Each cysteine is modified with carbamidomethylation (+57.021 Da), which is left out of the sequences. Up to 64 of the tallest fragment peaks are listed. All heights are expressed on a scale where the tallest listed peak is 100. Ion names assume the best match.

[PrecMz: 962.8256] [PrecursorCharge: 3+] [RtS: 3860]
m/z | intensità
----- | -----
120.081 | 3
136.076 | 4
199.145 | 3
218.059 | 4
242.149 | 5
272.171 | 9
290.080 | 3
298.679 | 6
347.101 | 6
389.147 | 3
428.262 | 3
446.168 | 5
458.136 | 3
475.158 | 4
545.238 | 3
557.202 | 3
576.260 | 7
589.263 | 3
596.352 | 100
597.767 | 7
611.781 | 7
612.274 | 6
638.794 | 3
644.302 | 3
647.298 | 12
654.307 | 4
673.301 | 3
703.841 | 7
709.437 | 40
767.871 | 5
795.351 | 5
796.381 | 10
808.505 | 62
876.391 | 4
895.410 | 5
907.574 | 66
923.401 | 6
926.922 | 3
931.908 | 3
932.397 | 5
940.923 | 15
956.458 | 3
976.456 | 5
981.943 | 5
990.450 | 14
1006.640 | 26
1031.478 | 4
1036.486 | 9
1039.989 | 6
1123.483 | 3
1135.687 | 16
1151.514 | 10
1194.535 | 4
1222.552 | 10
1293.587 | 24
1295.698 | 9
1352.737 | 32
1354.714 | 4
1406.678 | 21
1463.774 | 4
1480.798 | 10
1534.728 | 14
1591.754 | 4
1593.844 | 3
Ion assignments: {"272.171": "y2", "428.262": "y4", "596.352": "y6", "298.679": "y6++", "709.437": "y7", "808.505": "y8", "907.574": "y9", "1006.640": "y10", "1135.687": "y11", "1352.737": "y13", "1480.798": "y14", "795.351": "b8", "923.401": "b9", "1036.486": "b10", "1151.514": "b11", "576.260": "b11++", "1222.552": "b12", "611.781": "b12++", "1293.587": "b13", "647.298": "b13++", "1406.678": "b14", "703.841": "b14++", "1534.728": "b15", "767.871": "b15++", "1591.754": "b16", "796.381": "b16++", "876.391": "b17++", "940.923": "b18++", "990.450": "b19++", "1039.989": "b20++", "1463.774": "y14-NH3", "931.908": "b18-H2O++", "932.397": "b18-NH3++", "981.943": "b19-NH3++", "1031.478": "b20-NH3++", "895.410": "a9", "199.145": "internal VV", "218.059": "internal GC", "242.149": "internal QL", "290.080": "internal CE", "347.101": "internal GCE", "389.147": "internal CEV", "446.168": "internal GCEV", "475.158": "internal QGCE"}
Leading candidate: VTGHMGPDQLDAALQGCEVVVIPAGVPR
Est. probability: 99%
Not ruled out: nothing close
Mods: only the fixed ones
Chemical formula: C124H204N36O39S2
Backbone bonds with an ion: 17 of 27
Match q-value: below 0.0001
Neutral mass: 2885.455 Da

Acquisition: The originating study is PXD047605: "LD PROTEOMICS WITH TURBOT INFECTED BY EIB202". The origin of the sample is Scophthalmus maximus. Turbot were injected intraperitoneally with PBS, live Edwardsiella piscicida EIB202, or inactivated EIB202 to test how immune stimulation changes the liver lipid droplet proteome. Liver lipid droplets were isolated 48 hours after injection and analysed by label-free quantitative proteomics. Experimental condition: material: liver lipid droplets; time: 48 hours post-injection; treatment: PBS injection (control). Protein cleavage by trypsin. The instrument was Q Exactive HF, and the fragmentation method was HCD.